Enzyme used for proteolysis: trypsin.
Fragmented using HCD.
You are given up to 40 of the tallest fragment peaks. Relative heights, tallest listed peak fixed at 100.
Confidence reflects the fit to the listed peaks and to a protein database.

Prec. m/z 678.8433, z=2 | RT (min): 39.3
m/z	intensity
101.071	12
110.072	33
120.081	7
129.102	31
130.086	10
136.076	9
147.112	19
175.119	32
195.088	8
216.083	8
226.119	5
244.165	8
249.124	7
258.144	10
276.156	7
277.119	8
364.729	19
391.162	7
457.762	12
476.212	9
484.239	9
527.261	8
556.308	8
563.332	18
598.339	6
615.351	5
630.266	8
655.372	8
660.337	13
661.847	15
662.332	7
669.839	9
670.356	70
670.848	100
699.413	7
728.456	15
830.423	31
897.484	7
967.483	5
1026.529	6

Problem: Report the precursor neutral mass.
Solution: 1355.672 Da; that is (m/z − 1.00728) times 2.

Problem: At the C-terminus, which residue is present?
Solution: Lysine, K.

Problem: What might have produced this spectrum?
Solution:
1) EFIHPQSIEEK - 0.99

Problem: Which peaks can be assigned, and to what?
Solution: 147.112: y1 | 276.156: y2 | 830.423: y7 | 967.483: y8 | 277.119: b2 | 527.261: b4 | 129.102: y1-H2O | 130.086: y1-NH3 | 258.144: y2-H2O | 249.124: a2 | 669.839: p-H2O^2+ | 101.071: Q immonium | 110.072: H immonium | 120.081: F immonium